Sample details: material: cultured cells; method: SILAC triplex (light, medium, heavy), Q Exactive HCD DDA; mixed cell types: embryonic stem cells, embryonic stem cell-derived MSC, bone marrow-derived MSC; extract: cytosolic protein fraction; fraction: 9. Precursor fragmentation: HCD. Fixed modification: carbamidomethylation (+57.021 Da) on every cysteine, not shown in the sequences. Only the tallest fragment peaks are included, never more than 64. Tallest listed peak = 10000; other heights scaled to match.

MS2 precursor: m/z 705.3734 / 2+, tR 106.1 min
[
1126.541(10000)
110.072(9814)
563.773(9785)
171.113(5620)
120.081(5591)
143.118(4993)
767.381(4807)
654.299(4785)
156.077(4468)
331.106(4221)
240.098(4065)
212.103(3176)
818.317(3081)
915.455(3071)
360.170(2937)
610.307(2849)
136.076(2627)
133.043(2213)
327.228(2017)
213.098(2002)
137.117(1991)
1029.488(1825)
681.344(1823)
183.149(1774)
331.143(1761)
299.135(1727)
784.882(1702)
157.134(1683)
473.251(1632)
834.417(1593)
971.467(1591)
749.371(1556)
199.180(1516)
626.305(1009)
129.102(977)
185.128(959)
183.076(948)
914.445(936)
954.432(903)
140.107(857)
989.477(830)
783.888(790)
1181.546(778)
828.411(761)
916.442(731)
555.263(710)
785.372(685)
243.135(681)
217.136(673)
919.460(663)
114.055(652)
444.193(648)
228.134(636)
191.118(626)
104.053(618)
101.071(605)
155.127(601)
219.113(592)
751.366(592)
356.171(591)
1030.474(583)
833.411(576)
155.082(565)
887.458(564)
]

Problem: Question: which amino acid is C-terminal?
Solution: H (histidine).

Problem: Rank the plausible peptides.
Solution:
* GIIPNSFAHIFGH - 99%

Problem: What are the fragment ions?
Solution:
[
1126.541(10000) y10
110.072(9814) immonium H
563.773(9785) y10^2+
171.113(5620) b2
120.081(5591) immonium F
143.118(4993) a2
767.381(4807) unknown
654.299(4785) int PNSFAH
156.077(4468) y1
331.106(4221) unknown
240.098(4065) unknown
212.103(3176) int PN
818.317(3081) unknown
915.455(3071) y8
360.170(2937) y3
610.307(2849) y5
136.076(2627) unknown
133.043(2213) unknown
327.228(2017) unknown
213.098(2002) y2
137.117(1991) unknown
1029.488(1825) y9
681.344(1823) y6
183.149(1774) unknown
331.143(1761) unknown
299.135(1727) int PNS
784.882(1702) unknown
157.134(1683) unknown
473.251(1632) y4
834.417(1593) unknown
971.467(1591) unknown
749.371(1556) unknown
199.180(1516) unknown
626.305(1009) unknown
129.102(977) unknown
185.128(959) unknown
183.076(948) unknown
914.445(936) unknown
954.432(903) unknown
140.107(857) unknown
989.477(830) unknown
783.888(790) unknown
1181.546(778) unknown
828.411(761) y7
916.442(731) unknown
555.263(710) y10-NH3^2+
785.372(685) unknown
243.135(681) unknown
217.136(673) unknown
919.460(663) unknown
114.055(652) unknown
444.193(648) unknown
228.134(636) unknown
191.118(626) int FA-CO
104.053(618) unknown
101.071(605) unknown
155.127(601) unknown
219.113(592) int FA
751.366(592) unknown
356.171(591) int FAH
1030.474(583) unknown
833.411(576) unknown
155.082(565) unknown
887.458(564) unknown
]

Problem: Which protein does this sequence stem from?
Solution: Kinesin-like protein KIF3A (KIF3A, Q9Y496), residues 121 to 133.